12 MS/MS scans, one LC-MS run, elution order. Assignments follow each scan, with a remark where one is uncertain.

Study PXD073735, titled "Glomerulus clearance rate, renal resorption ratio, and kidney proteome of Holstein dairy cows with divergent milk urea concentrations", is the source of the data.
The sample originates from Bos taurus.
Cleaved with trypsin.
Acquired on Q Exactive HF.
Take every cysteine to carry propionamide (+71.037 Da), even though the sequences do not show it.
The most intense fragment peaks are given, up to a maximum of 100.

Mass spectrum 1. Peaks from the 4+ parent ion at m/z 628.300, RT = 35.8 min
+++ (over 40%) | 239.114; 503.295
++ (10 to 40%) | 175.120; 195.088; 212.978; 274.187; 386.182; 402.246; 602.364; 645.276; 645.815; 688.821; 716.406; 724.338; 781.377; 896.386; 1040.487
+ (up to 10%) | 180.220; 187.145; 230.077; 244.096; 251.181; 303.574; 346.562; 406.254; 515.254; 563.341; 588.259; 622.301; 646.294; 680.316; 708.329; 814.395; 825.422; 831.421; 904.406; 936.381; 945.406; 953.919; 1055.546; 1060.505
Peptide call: THFSGDVQRFNSANDDNVTQVR via the M+3 peak 0.99
Modified residues: none | Chemical formula: C104H159N35O38 | Calculated mass: 2506.1585 Da | Share of listed intensity explained: 64% | Precursor neutral mass: 2509.171 Da (M+3 peak) | Order taken from the database: T1-H2, S4-S12, N14-D15
Explained peaks: 175.120 [y1], 230.077 [int(ND)], 239.114 [b2], 274.187 [y2], 386.182 [b3], 402.246 [y3], 503.295 [y4], 602.364 [y5], 680.316 [b12-17^2], 688.821 [b12^2], 716.406 [y6], 724.338 [b13^2], 814.395 [y7-17], 831.421 [y7], 896.386 [b16^2], 1060.505 [y9]

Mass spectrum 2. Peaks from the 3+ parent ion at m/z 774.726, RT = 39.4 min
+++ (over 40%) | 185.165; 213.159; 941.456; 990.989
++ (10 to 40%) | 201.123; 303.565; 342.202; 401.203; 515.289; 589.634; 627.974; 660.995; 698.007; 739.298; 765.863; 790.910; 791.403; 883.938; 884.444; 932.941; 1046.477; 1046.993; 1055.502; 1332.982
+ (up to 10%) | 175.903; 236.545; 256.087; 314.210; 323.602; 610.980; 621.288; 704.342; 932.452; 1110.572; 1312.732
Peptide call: LVEVN[Deamidated]GENVEKETHQQVVNR 0.80; or LVEVNGEN[Deamidated]VEKETHQQVVNR 0.05; or anything else 0.15
The site of the modification is ambiguous.
Precursor neutral mass: 2321.156 Da
Explained peaks for the first candidate: 185.165 [a2], 213.159 [b2], 314.210 [a3], 342.202 [b3], 660.995 [y17^3], 790.910 [y13^2], 883.938 [y15^2], 884.444 [y15^2 isotope], 932.452 [y16-18^2], 932.941 [y16-17^2], 941.456 [y16^2], 990.989 [y17^2], 1046.993 [y18-17^2], 1055.502 [y18^2], 1110.572 [y9]

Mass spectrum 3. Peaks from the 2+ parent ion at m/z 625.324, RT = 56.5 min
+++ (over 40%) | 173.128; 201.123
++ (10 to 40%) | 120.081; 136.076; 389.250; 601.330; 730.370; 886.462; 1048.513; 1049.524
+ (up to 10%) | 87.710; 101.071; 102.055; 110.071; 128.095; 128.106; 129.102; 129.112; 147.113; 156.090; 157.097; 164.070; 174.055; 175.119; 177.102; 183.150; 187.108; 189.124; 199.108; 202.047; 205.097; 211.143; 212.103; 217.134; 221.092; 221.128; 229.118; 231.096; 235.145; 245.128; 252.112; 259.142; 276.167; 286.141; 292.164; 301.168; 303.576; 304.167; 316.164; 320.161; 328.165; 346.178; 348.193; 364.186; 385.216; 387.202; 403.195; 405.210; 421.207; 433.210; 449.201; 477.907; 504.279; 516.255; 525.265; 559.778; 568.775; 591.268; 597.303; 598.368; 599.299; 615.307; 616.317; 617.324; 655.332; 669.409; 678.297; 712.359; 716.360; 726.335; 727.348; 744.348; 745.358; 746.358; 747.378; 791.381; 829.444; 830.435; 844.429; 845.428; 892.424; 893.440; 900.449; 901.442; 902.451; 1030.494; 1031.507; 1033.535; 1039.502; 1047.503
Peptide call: unknown
Precursor neutral mass: 1248.633 Da

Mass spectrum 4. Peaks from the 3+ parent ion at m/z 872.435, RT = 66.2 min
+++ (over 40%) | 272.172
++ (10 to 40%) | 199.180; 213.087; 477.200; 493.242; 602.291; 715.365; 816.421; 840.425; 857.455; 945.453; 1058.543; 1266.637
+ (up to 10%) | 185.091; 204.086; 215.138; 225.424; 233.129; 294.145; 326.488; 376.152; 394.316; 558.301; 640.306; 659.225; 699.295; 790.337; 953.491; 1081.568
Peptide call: LLSTLAEEPSEQQELETLSQDPR via the M+2 peak 0.85; or anything else 0.15
Modified residues: none | Chemical formula: C110H181N29O44 | Calculated mass: 2612.2817 Da | Share of listed intensity explained: 59% | Precursor neutral mass: 2614.283 Da (M+2 peak) | Order taken from the database: L1-E8, P9-E14, S19-D21, P22-R23
Explained peaks: 185.091 [int(PS)], 199.180 [a2], 213.087 [int(DP)], 215.138 [int(TL)], 272.172 [y2], 602.291 [y5], 699.295 [int(PSEQQE)], 715.365 [y6], 816.421 [y7], 857.455 [b8], 945.453 [y8], 1058.543 [y9]

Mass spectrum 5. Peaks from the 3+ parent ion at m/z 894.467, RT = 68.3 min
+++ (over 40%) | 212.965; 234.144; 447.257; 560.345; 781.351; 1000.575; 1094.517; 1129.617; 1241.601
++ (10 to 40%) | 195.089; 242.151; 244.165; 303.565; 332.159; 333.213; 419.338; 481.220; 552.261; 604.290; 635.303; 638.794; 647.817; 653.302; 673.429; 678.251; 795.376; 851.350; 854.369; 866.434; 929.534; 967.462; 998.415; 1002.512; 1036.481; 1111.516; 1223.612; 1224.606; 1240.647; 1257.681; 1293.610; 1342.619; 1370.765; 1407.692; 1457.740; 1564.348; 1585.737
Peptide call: GHQSAATSNLSGLSLQEAQQILNVSK 0.99
Modified residues: none | Chemical formula: C112H189N35O41 | Calculated mass: 2680.3780 Da | Share of listed intensity explained: 55% | Precursor neutral mass: 2680.379 Da | Termini: one end was not made by the enzyme | Order taken from the database: G1-H2, Q3-A5, S8-N9, S11-G12, S25-K26
Explained peaks: 195.089 [b2], 234.144 [y2], 242.151 [int(LQ)], 333.213 [y3], 447.257 [y4], 481.220 [b5], 552.261 [b6], 560.345 [y5], 604.290 [b13-17^2], 647.817 [b14-17^2], 653.302 [b7], 673.429 [y6], 854.369 [b9], 929.534 [y8], 967.462 [b10], 1000.575 [y9], 1036.481 [b11-18], 1111.516 [b12], 1129.617 [y10], 1224.606 [b13], 1240.647 [y11-17], 1257.681 [y11], 1293.610 [b14-18], 1370.765 [y12], 1407.692 [b15-17]

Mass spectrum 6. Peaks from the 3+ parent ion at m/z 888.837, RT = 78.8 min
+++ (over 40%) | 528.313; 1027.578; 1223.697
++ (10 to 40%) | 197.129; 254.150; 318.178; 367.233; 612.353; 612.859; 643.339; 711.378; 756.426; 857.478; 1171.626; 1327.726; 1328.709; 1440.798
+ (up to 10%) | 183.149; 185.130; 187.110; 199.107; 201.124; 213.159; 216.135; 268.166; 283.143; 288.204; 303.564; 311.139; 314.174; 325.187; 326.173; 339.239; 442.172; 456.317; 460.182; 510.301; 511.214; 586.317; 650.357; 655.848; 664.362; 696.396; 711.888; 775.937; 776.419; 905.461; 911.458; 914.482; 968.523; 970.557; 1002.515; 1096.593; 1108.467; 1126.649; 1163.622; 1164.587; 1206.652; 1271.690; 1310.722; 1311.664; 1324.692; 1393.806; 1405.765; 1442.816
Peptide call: KTLIANDGTSLGVGLPVGITIDPINGK via the M+1 peak 0.99
Modified residues: none | Chemical formula: C118H203N31O38 | Calculated mass: 2662.4905 Da | Share of listed intensity explained: 73% | Precursor neutral mass: 2663.489 Da (M+1 peak) | Order taken from the database: K1-I4, A5-D7, G8-T9, S10-G12, T20-I21, N25-K27
Explained peaks: 185.130 [int(IA)], 187.110 [y2-17], 197.129 [int(PV)], 201.124 [int(SL)], 216.135 [y4^2], 254.150 [int(PVG)], 268.166 [int(GLP)], 318.178 [y3], 325.187 [int(PIN)], 326.173 [int(IDP)], 367.233 [int(VGLP)], 456.317 [b4], 528.313 [y5], 586.317 [b12^2], 612.353 [y12^2], 612.859 [y12^2 isotope], 643.339 [y6], 655.848 [b14-17^2], 664.362 [b14^2], 711.888 [b15-18^2], 756.426 [b7], 857.478 [y8], 914.482 [b9], 970.557 [y9], 1027.578 [y10], 1096.593 [b11-18], 1126.649 [y11], 1171.626 [b12], 1206.652 [y12-17], 1223.697 [y12], 1327.726 [b14], 1393.806 [y14], 1440.798 [b15]

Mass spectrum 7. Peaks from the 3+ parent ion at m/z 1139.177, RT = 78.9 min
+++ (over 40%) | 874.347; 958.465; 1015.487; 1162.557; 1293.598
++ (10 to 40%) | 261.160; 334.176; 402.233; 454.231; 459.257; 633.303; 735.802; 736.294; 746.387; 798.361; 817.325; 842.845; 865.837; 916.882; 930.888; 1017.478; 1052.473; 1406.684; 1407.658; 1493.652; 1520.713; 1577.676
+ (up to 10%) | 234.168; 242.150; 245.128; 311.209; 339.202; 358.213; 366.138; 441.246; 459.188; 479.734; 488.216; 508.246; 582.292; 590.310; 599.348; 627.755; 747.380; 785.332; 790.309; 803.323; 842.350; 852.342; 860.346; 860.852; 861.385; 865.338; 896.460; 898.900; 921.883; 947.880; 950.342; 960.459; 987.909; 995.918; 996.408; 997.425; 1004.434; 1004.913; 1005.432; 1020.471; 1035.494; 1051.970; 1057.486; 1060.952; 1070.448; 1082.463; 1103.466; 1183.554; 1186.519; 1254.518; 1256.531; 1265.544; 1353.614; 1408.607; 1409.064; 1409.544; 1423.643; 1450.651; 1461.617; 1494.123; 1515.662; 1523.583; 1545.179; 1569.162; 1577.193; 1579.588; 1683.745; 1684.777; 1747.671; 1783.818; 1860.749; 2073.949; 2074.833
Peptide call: LFPAGLDQTDM[Oxidation]HGDSEYNIMFGPDICGPGTK via the M+2 peak 0.50; or LFPAGLDQTDM[Oxidation]HGDSEYN[Deamidated]IMFGPDICGPGTK via the M+1 peak 0.20; or LFPAGLDQ[Deamidated]TDM[Oxidation]HGDSEYNIMFGPDICGPGTK via the M+1 peak 0.20; or anything else 0.10
Deamidation and a 13C precursor both add about 1 Da.
Precursor neutral mass: 3414.509 Da (M+2 peak)
Explained peaks for the first candidate: 242.150 [int(AGL)], 245.128 [int(FP)], 261.160 [b2], 339.202 [int(PAGL)], 358.213 [b3], 402.233 [y4], 441.246 [y5-18], 454.231 [int(PAGLD)], 459.257 [y5], 479.734 [y9^2], 508.246 [y10^2], 582.292 [int(PAGLDQ)], 599.348 [b6], 633.303 [y6], 746.387 [y7], 958.465 [y9], 995.918 [b18-17^2], 1004.434 [b18^2], 1015.487 [y10], 1051.970 [b19-18^2], 1052.473 [b19-18^2 isotope], 1162.557 [y11], 1293.598 [y12], 1406.684 [y13], 1450.651 [b14-64], 1520.713 [y14], 1545.179 [y29-64^2], 1577.193 [y29^2]

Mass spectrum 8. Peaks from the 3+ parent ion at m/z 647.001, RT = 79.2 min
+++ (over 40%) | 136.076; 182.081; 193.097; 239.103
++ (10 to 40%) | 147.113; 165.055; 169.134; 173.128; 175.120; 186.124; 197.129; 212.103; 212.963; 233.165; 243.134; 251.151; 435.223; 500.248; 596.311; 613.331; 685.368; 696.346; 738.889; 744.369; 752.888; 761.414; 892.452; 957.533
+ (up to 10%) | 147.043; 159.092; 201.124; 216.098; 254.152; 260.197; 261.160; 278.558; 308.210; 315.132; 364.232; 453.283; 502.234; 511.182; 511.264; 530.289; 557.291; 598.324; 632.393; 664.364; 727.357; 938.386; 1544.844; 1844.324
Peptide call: GKENALMPNWLHLPVGY 0.99
Modified residues: none | Chemical formula: C90H135N23O23S | Calculated mass: 1937.9822 Da | Share of listed intensity explained: 65% | Precursor neutral mass: 1937.981 Da | Termini: one end was not made by the enzyme | Order taken from the database: G1-K2, E3-A5, P8-L11, P14-V15
Explained peaks: 136.076 [immonium Y], 159.092 [immonium W], 169.134 [int(PV-28)], 182.081 [y1], 186.124 [b2], 197.129 [int(PV)], 212.103 [int(PN)], 239.103 [y2], 251.151 [int(LH)], 254.152 [int(PVG)], 315.132 [int(ENA)], 364.232 [int(LHL)], 435.223 [y4], 500.248 [b5], 511.264 [int(PNWL)], 596.311 [b6-17], 598.324 [y10^2], 613.331 [b6], 685.368 [y6], 696.346 [b12^2], 727.357 [b7-17], 744.369 [b7], 752.888 [b13^2], 761.414 [int(PNWLHL)]

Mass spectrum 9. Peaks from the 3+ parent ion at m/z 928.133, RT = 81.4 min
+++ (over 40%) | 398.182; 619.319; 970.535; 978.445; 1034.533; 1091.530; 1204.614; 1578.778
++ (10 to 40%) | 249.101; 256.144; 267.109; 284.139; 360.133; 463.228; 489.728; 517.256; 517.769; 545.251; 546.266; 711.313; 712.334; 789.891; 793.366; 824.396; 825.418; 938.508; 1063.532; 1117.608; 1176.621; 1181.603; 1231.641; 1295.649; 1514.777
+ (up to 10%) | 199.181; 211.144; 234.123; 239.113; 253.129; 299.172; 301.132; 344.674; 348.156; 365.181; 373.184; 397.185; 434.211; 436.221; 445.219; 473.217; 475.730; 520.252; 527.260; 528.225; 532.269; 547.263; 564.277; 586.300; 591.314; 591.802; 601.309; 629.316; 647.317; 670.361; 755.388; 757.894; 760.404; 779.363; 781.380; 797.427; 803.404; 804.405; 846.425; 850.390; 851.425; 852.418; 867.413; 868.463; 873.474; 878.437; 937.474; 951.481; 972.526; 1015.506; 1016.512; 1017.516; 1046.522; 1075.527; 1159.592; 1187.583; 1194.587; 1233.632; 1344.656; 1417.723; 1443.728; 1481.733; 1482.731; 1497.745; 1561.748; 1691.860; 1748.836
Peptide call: HEPVGVCGQIIPWNFPLLM[Oxidation]QAW[Dioxidation]K 0.90
Modified residues: oxidation on M19 and dioxidation on W22 | Chemical formula: C129H192N32O33S2 | Calculated mass: 2781.3771 Da | Share of listed intensity explained: 84% | Precursor neutral mass: 2781.377 Da | Order taken from the database: H1-E2, P3-V4, W22-K23
Explained peaks: 211.144 [int(IP)], 239.113 [a2], 249.101 [b2-18], 256.144 [int(PW-28)], 267.109 [b2], 284.139 [int(PW)], 299.172 [int(GQI)], 348.156 [y2-17], 360.133 [int(CGQ)], 365.181 [y2], 397.185 [b7^2], 398.182 [int(PWN)], 436.221 [y3], 445.219 [b4-18], 463.228 [b4], 473.217 [int(CGQI)], 489.728 [b9^2], 517.769 [y8^2], 520.252 [b5], 527.260 [int(PVGVC)], 545.251 [int(PWNF)], 546.266 [b10^2], 564.277 [y4], 601.309 [b6-18], 619.319 [b6], 647.317 [y5-64], 670.361 [int(PLLM[Oxidation]QA)], 711.313 [y5], 755.388 [int(PWNFPL)], 757.894 [y12-64^2], 781.380 [y12-17^2], 789.891 [y12^2], 793.366 [b7], 824.396 [y6], 846.425 [y13^2], 850.390 [b8], 937.474 [y7], 970.535 [y8-64], 978.445 [b9], 1017.516 [y8-17], 1034.533 [y8], 1063.532 [a10], 1091.530 [b10], 1117.608 [y9-64], 1176.621 [a11], 1181.603 [y9], 1187.583 [b11-17], 1204.614 [b11], 1231.641 [y10-64], 1295.649 [y10], 1417.723 [y11-64], 1481.733 [y11], 1482.731 [y11 isotope], 1514.777 [y12-64], 1561.748 [y12-17], 1578.778 [y12], 1691.860 [y13], 1748.836 [b15]

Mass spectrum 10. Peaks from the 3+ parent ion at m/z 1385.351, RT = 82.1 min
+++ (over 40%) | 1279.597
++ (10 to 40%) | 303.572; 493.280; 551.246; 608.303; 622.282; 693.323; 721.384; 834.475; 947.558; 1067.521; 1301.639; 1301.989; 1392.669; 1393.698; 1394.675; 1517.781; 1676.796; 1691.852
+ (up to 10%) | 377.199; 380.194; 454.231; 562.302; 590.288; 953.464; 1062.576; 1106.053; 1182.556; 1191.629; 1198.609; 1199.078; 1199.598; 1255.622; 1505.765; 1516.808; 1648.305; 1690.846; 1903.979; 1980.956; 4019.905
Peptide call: SYPGPQLDILIDQGKEDEFLSDGQLLPDNFIAACTEK via the M+3 peak 0.90
Modified residues: only the fixed ones | Chemical formula: C184H284N44O63S | Calculated mass: 4150.0093 Da | Share of listed intensity explained: 56% | Precursor neutral mass: 4153.031 Da (M+3 peak) | Order taken from the database: S1-E16, D17-D22, G23-Q24, F30-I31, T35-K37
Explained peaks: 377.199 [y3], 380.194 [int(PGPQ)], 454.231 [int(PQLD)], 493.280 [int(PGPQL)], 551.246 [y4], 608.303 [int(PGPQLD)], 622.282 [y5], 693.323 [y6], 953.464 [y8], 1067.521 [y9], 1182.556 [y10], 1199.078 [y21^2], 1279.597 [y11], 1392.669 [y12], 1505.765 [y13], 1690.846 [y15], 1691.852 [y15 isotope], 1980.956 [b18-18]

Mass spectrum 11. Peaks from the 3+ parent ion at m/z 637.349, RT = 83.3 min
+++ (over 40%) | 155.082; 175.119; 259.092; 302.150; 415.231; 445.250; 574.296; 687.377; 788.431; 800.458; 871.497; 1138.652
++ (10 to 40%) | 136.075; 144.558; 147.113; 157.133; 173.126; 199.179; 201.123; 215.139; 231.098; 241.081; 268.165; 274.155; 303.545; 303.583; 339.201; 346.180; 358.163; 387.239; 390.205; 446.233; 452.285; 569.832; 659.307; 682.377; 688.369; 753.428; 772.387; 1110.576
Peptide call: EEVPGFIPGLAILQ[Deamidated]VGNR 0.95
Modified residues: deamidation on Q14 | Chemical formula: C87H140N22O26 | Calculated mass: 1909.0309 Da | Share of listed intensity explained: 69% | Precursor neutral mass: 1909.025 Da | Order taken from the database: P4-F6, P8-L10, G16-N17
Explained peaks: 155.082 [int(PG)], 175.119 [y1], 231.098 [a2], 241.081 [b2-18], 259.092 [b2], 268.165 [int(IPG)], 302.150 [int(PGF)], 339.201 [int(PGLA)], 346.180 [y3], 358.163 [b3], 415.231 [int(PGFI)], 445.250 [y4], 452.285 [int(PGLAI)], 569.832 [y11^2], 574.296 [y5], 659.307 [b6], 687.377 [y6], 772.387 [b7], 800.458 [y7], 871.497 [y8], 1110.576 [b11], 1138.652 [y11]

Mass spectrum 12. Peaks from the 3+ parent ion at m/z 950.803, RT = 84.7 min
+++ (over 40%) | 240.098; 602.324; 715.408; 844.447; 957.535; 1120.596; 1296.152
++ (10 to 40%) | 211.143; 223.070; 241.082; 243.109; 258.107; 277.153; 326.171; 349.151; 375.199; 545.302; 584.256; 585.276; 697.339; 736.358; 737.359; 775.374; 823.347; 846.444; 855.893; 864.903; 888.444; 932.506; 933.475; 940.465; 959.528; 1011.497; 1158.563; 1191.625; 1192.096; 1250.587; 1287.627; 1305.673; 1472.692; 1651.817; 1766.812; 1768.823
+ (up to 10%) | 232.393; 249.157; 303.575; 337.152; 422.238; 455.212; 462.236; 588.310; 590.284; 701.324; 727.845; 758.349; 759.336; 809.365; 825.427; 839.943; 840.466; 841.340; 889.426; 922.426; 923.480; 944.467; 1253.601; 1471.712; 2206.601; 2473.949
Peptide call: EIPLDKEMQDAFQNAYLELGGLGE[Methyl]R 0.40; or anything else 0.60
Precursor neutral mass: 2849.387 Da
Explained peaks: 211.143 [int(IP)], 243.109 [int(QN)], 249.157 [int(YL-28)], 277.153 [int(YL)], 326.171 [int(PLD)], 349.151 [int(NAY)], 375.199 [y3], 462.236 [int(NAYL)], 545.302 [y5], 602.324 [y6], 715.408 [y7], 825.427 [b7], 844.447 [y8], 957.535 [y9], 1120.596 [y10], 1191.625 [y11], 1305.673 [y12], 1651.817 [y15]